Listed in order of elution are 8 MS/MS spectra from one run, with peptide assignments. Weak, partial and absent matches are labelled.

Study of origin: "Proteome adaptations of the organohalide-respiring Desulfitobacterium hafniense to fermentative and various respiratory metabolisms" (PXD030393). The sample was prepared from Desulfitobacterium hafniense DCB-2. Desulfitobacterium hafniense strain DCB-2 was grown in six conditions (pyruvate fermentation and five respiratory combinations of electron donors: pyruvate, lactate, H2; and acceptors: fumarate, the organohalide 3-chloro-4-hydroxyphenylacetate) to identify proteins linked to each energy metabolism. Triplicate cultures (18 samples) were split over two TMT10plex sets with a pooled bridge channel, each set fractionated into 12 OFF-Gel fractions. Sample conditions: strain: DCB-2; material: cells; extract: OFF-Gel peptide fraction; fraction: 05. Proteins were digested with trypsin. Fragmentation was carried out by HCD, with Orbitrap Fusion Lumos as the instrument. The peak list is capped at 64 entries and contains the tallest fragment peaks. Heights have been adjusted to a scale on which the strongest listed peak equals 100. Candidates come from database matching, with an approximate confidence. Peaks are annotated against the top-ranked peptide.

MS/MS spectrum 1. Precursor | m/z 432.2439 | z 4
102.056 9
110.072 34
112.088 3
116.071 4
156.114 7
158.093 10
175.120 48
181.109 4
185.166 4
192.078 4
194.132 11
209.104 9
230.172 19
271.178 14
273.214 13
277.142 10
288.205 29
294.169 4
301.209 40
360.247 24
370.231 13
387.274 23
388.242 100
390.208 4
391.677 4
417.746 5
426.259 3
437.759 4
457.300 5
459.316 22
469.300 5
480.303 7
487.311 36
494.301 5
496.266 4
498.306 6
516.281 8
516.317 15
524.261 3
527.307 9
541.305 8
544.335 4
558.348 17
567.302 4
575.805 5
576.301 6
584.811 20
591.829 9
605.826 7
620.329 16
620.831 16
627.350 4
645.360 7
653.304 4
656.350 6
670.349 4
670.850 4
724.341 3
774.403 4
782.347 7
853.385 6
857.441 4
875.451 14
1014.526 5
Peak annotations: 175.120: y1 | 288.205: y2 | 387.274: y3 | 516.317: y4 | 645.360: y5 | 774.403: y6 | 875.451: y7 | 516.281: y8++ | 584.811: y9++ | 390.208: y9+++ | 620.329: y10++ | 301.209: b1 | 388.242: b2 | 487.311: b3 | 558.348: b4 | 426.259: b6++ | 541.305: b8++ | 605.826: b9++ | 670.349: b10++ | 158.093: y1-NH3 | 271.178: y2-NH3 | 498.306: y4-H2O | 627.350: y5-H2O | 857.441: y7-H2O | 1014.526: y8-NH3 | 575.805: y9-H2O++ | 576.301: y9-NH3++ | 370.231: b2-H2O | 469.300: b3-H2O | 417.746: b6-NH3++ | 273.214: a1 | 360.247: a2 | 459.316: a3 | 181.109: int AH-CO | 209.104: int AH | 294.169: int HR | 524.261: int HRTE | 102.056: immonium E | 110.072: immonium H | 112.088: immonium R-NH3 | 230.172: intact tag | 620.831: y10++ iso1 | 670.850: b10++ iso1
Rank 1: [TMT6plex]-ASVAHRTEEEVLR
Chance of being right: 99%
Could also be: none in contention
Backbone bonds with an ion: 12 of 12 | Measured neutral mass: 1724.946 Da

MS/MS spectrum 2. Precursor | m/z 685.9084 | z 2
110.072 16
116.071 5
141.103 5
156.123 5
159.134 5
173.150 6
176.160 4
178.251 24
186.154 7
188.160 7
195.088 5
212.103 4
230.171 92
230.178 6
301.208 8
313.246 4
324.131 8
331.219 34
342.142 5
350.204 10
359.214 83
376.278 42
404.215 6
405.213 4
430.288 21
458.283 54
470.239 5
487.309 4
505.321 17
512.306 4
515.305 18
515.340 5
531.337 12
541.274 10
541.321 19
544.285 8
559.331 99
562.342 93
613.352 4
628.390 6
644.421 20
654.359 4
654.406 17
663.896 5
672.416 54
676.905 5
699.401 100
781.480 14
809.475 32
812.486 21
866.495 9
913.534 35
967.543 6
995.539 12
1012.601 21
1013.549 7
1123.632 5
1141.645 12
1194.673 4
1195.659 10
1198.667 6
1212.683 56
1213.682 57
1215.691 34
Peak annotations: 376.278: y1 | 505.321: y2 | 562.342: y3 | 699.401: y4 | 350.204: y4++ | 812.486: y5 | 913.534: y6 | 1012.601: y7 | 359.214: b1 | 458.283: b2 | 559.331: b3 | 672.416: b4 | 809.475: b5 | 866.495: b6 | 995.539: b7 | 487.309: y2-H2O | 541.321: b3-H2O | 654.406: b4-H2O | 331.219: a1 | 430.288: a2 | 531.337: a3 | 644.421: a4 | 781.480: a5 | 967.543: a7 | 676.905: parent-H2O++ | 195.088: int HG | 324.131: int HGE | 110.072: immonium H | 230.171: intact tag
Rank 1: [TMT6plex]-EVTIHGEK[TMT6plex]
Chance of being right: 99%
Could also be: none in contention
Backbone bonds with an ion: 7 of 7 | Measured neutral mass: 1369.802 Da

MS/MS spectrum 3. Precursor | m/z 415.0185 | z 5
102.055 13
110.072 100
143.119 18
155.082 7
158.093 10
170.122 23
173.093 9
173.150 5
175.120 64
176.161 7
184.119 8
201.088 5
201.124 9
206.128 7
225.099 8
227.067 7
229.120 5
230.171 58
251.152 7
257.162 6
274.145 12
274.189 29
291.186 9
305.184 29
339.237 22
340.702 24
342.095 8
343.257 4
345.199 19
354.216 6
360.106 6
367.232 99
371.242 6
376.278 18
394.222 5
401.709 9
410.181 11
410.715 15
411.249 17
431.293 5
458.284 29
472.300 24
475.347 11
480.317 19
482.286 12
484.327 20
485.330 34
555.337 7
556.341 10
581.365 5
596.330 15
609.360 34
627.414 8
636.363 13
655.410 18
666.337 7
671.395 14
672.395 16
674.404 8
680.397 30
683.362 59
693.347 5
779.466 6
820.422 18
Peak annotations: 175.120: y1 | 274.189: y2 | 411.249: y3 | 206.128: y3++ | 482.286: y4 | 596.330: y5 | 683.362: y6 | 820.422: y7 | 410.715: y7++ | 274.145: y7+++ | 367.232: b1 | 184.119: b1++ | 480.317: b2 | 609.360: b3 | 305.184: b3++ | 680.397: b4 | 340.702: b4++ | 779.466: b5 | 158.093: y1-NH3 | 257.162: y2-NH3 | 394.222: y3-NH3 | 666.337: y6-NH3 | 401.709: y7-H2O++ | 339.237: a1 | 581.365: a3 | 173.093: int EA-CO | 201.088: int EA | 201.124: int VE-CO | 225.099: int HS | 229.120: int VE | 251.152: int LH | 342.095: int EDD-H2O | 360.106: int EDD | 410.181: int HSNA | 102.055: immonium E | 110.072: immonium H | 230.171: intact tag
Rank 1: [TMT6plex]-HIEAVEDDLHSNAHVR
Chance of being right: 99%
Could also be: none in contention
Backbone bonds with an ion: 12 of 15 | Measured neutral mass: 2070.056 Da

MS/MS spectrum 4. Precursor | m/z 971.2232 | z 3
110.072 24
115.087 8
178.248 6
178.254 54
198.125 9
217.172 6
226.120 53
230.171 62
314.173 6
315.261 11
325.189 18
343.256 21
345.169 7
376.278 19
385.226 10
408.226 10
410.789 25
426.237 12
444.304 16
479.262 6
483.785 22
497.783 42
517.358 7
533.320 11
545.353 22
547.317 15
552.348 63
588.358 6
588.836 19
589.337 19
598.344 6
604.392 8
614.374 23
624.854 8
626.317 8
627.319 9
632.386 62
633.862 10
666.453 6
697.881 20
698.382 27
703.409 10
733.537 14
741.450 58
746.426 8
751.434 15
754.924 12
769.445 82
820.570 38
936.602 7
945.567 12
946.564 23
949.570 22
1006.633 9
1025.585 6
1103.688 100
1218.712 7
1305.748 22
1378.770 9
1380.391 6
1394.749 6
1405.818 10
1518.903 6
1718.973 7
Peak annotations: 376.278: y1 | 733.537: y2 | 820.570: y3 | 410.789: y3++ | 1006.633: y5 | 1103.688: y6 | 552.348: y6++ | 1218.712: y7 | 1305.748: y8 | 343.256: b1 | 444.304: b2 | 545.353: b3 | 632.386: b4 | 769.445: b5 | 385.226: b5++ | 497.783: b7++ | 547.317: b8++ | 1394.749: b11 | 697.881: b11++ | 614.374: b4-H2O | 751.434: b5-H2O | 588.836: b9-H2O++ | 315.261: a1 | 517.358: a3 | 604.392: a4 | 741.450: a5 | 198.125: int PQ-CO | 226.120: int PQ | 314.173: int AEL | 325.189: int PQV | 426.237: int PQVT | 626.317: int PQVTAE | 110.072: immonium H | 230.171: intact tag | 589.337: b9-H2O++ iso1 | 698.382: b11++ iso1
Rank 1: [TMT6plex]-LTTSHPQVTAELVSDPADSK[TMT6plex]K[TMT6plex]
Chance of being right: 99%
Could also be: none in contention
Backbone bonds with an ion: 15 of 20 | Measured neutral mass: 2910.648 Da

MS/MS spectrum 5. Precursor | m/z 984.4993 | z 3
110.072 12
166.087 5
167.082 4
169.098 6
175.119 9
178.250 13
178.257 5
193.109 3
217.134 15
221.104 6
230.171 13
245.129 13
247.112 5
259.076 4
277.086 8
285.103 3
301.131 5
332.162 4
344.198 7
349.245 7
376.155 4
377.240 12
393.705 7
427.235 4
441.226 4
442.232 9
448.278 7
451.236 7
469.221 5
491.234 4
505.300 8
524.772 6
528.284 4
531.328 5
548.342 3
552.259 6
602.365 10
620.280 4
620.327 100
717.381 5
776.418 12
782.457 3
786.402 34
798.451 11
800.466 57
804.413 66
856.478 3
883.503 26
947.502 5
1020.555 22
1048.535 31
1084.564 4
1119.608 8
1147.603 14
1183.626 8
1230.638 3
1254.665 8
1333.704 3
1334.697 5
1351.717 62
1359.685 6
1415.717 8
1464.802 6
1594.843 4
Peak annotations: 175.119: y1 | 531.328: y5 | 602.365: y6 | 800.466: y8 | 947.502: y9 | 1084.564: y10 | 1415.717: y13 | 377.240: b1 | 448.278: b2 | 505.300: b3 | 620.327: b4 | 717.381: b5 | 804.413: b6 | 1048.535: b8 | 1147.603: b9 | 782.457: y8-H2O | 883.503: y9-CH4SO | 1183.626: y11-CH4SO | 1254.665: y12-CH4SO | 1351.717: y13-CH4SO | 1464.802: y14-CH4SO | 786.402: b6-H2O | 1230.638: b10-CH4SO | 1359.685: b11-CH4SO | 349.245: a1 | 776.418: a6 | 1119.608: a9 | 169.098: int PA | 217.134: int PF-CO | 245.129: int PF | 247.112: int VM[Oxidation] | 259.076: int M[Oxidation]E-H2O | 277.086: int M[Oxidation]E | 285.103: int HM[Oxidation] | 301.131: int YH | 332.162: int SPF | 344.198: int PFV | 376.155: int VM[Oxidation]E | 469.221: int PAYH | 491.234: int PFVM[Oxidation] | 528.284: int PSPFV | 620.280: int PFVM[Oxidation]E | 110.072: immonium H | 230.171: intact tag
Rank 1: [TMT6plex]-FAGDPSPFVM[Oxidation]ELPAYHM[Oxidation]PTAGSVLR
Chance of being right: 99%
Could also be: none in contention
Backbone bonds with an ion: 15 of 24 | Measured neutral mass: 2950.476 Da

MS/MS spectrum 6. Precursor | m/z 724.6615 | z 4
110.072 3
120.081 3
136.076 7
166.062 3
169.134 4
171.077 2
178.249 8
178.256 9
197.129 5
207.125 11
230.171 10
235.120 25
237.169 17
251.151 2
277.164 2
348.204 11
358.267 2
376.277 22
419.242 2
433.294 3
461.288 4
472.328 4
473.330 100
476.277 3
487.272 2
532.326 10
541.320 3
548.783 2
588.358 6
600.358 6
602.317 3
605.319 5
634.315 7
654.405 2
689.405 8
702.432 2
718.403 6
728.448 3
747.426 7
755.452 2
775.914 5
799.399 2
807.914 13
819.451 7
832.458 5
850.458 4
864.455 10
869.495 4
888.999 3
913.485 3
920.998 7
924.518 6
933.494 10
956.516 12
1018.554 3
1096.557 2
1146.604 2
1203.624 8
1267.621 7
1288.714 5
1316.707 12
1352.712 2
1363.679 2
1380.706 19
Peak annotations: 376.277: y1 | 473.330: y2 | 237.169: y2++ | 588.358: y3 | 689.405: y4 | 476.277: b2 | 605.319: b3 | 718.403: b4 | 819.451: b5 | 933.494: b6 | 1096.557: b7 | 1267.621: b9 | 1380.706: b10 | 807.914: b12++ | 864.455: b13++ | 920.998: b14++ | 956.516: b15++ | 358.267: y1-H2O | 541.320: b3-CH4SO | 654.405: b4-CH4SO | 755.452: b5-CH4SO | 869.495: b6-CH4SO | 1146.604: b8-CH4SO | 1203.624: b9-CH4SO | 1316.707: b10-CH4SO | 1363.679: b10-NH3 | 799.399: b12-NH3++ | 1352.712: a10 | 169.134: int PV-CO | 197.129: int PV | 207.125: int PH-CO | 235.120: int PH | 251.151: int HL | 348.204: int IPH | 461.288: int IPHL | 532.326: int PHLIA | 110.072: immonium H | 136.076: immonium Y | 230.171: intact tag
Rank 1: [TMT6plex]-M[Oxidation]VELTNYNGIPHLIAPVVTDPK[TMT6plex]
Chance of being right: 99%
Could also be: none in contention
Backbone bonds with an ion: 16 of 21 | Measured neutral mass: 2894.617 Da

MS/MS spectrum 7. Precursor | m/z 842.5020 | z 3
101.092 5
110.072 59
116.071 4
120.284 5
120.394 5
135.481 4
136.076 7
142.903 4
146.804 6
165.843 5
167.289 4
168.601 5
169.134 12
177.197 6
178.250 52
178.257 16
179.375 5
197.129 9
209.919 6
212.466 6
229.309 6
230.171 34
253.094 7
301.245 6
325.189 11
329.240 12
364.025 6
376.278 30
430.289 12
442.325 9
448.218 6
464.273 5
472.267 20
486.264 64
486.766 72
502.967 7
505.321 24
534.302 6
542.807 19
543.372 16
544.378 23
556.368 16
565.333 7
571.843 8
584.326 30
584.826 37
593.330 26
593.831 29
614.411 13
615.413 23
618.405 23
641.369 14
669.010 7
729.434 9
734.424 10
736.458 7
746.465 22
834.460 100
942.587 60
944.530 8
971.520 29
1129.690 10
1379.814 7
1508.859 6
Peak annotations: 376.278: y1 | 505.321: y2 | 618.405: y3 | 746.465: y4 | 942.587: y6 | 329.240: b1 | 442.325: b2 | 556.368: b3 | 834.460: b5 | 971.520: b6 | 486.264: b6++ | 542.807: b7++ | 593.330: b8++ | 729.434: y4-NH3 | 584.326: b8-H2O++ | 301.245: a1 | 169.134: int VP-CO | 197.129: int VP | 253.094: int DH | 325.189: int PVQ | 110.072: immonium H | 136.076: immonium Y | 230.171: intact tag | 486.766: b6++ iso1 | 584.826: b8-H2O++ iso1 | 593.831: b8++ iso1
Rank 1: [TMT6plex]-VLNYDHITLVSVPVQLEK[TMT6plex]
Chance of being right: 99%
Could also be: none in contention
Backbone bonds with an ion: 12 of 17 | Measured neutral mass: 2524.484 Da

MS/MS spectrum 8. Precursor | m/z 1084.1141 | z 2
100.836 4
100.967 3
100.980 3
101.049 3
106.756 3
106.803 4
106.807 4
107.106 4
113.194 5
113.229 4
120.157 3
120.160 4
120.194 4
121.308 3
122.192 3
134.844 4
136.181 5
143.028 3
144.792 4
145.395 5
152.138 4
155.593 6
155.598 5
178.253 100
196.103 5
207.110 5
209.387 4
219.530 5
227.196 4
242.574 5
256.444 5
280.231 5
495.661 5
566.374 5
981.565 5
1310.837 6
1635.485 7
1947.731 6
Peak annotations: none
Rank 1: no peptide assigned
Measured neutral mass: 2166.214 Da